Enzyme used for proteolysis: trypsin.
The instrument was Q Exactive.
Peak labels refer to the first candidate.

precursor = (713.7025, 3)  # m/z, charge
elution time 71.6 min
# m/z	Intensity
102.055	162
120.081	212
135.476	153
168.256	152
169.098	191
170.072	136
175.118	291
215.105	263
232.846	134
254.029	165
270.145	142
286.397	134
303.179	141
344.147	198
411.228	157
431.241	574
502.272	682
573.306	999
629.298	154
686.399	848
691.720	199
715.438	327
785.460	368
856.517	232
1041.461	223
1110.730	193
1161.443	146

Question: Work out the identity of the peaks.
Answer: 175.118 is y1, 303.179 is y2, 431.241 is y4, 502.272 is y5, 573.306 is y6, 686.399 is y7, 785.460 is y8, 215.105 is b2, 344.147 is b3, 1041.461 is b10, 169.098 is int PA, 102.055 is Imm-E

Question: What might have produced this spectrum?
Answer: VDELTADPAELEAVLAAGAQR, probability 0.99

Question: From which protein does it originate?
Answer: Tryptophan--tRNA ligase (trpS, P9WFT3), residues 296 to 316.

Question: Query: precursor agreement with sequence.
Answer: theoretical_mz=713.7025; error=+0.1 ppm.

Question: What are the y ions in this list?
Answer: y1, y2, y4, y5, y6, y7 and y8.

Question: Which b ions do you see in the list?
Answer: b2, b3 and b10.